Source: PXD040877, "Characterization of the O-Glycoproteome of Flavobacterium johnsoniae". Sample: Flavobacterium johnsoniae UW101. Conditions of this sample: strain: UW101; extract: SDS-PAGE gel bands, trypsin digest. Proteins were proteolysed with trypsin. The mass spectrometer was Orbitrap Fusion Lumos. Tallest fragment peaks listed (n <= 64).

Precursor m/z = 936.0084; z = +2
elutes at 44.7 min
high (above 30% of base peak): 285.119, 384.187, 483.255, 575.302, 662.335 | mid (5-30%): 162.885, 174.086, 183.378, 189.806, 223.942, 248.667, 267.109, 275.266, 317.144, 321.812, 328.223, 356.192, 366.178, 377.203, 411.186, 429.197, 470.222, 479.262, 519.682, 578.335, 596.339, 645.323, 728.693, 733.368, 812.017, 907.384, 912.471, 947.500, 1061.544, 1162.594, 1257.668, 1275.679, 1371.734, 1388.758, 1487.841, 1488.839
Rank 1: [Acetyl]-GGQVVLLTNTLASPTTEK (0.80)
Precursor neutral mass: 1870.002 Da
Fragment ions: 267.109: b3-H2O, 285.119: b3, 317.144: int. TNT, 328.223: int. LLT, 356.192: a4, 366.178: b4-H2O, 377.203: y3, 384.187: b4, 429.197: int. PTTE, 483.255: b5, 575.302: y5, 596.339: b6, 662.335: y6, 733.368: y7, 947.500: y9, 1061.544: y10, 1162.594: y11, 1257.668: y12-H2O, 1275.679: y12, 1371.734: y13-NH3, 1388.758: y13, 1487.841: y14, 1488.839: y14 isotope